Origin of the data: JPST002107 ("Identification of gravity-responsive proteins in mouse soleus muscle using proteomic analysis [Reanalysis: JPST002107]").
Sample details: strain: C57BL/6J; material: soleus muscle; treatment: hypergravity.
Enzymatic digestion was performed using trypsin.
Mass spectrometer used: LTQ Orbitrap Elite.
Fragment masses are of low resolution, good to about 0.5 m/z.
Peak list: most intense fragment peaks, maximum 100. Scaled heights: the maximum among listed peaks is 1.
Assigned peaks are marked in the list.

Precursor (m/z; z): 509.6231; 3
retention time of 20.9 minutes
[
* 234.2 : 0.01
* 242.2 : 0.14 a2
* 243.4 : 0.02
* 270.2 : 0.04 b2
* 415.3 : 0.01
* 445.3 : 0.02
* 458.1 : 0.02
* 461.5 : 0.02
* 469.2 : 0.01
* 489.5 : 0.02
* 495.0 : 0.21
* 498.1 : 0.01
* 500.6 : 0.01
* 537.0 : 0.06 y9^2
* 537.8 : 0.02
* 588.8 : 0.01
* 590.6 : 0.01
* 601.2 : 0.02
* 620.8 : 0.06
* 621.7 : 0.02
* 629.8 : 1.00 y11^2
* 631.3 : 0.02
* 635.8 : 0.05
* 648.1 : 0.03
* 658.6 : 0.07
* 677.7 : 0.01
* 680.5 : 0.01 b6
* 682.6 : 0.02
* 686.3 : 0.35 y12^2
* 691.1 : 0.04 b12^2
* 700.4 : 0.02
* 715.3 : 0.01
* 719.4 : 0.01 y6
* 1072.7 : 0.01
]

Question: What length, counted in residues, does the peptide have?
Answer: 13 residues long.

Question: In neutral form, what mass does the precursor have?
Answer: It comes to 1525.847 Da, via (m/z − 1.00728) × 3.

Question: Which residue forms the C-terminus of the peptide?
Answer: The residue is lysine (K).

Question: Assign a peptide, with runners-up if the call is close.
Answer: [Carbamidomethyl]-VLGKPKQEELNSK (confidence 0.85)

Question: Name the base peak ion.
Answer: The ion at m/z 629.8 is y11^2, corresponding to the last 11 residues (GKPKQEELNSK), charge 2+.